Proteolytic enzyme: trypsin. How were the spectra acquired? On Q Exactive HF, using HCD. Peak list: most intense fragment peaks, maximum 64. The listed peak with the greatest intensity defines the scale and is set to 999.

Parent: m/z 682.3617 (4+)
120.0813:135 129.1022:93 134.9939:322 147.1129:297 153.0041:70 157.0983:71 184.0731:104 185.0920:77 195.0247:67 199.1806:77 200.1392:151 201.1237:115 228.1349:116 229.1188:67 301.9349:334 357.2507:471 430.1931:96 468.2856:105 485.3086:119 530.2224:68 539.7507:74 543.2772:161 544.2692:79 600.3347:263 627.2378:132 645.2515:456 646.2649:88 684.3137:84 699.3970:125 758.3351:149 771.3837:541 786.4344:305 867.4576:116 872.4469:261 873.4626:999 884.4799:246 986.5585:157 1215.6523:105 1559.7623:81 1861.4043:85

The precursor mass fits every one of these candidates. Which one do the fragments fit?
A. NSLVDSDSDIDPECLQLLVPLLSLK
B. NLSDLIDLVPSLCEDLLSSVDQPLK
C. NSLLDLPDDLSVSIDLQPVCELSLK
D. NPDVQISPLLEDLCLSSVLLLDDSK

Selected: B, NLSDLIDLVPSLCEDLLSSVDQPLK. The counts of b and y ions that match are 1 for A, 14 for B, 2 for C and 1 for D.

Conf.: 0.99
Fragment annotation: 873.46 is y8, 771.38 is b7, 357.25 is y3, 645.25 is int. PSLCED, 786.43 is y7, 147.11 is y1, 600.33 is y5, 872.45 is y16++, 884.48 is b8, 543.28 is b5, 986.56 is y9, 200.14 is a2, 699.40 is y6, 485.31 is y4, 867.46 is b8-NH3, 228.13 is b2, 201.12 is int. LS, 468.29 is y4-NH3, 430.19 is b4, 129.10 is y1-H2O, 185.09 is int. PS, 157.10 is int. PS-CO, 229.12 is int. DL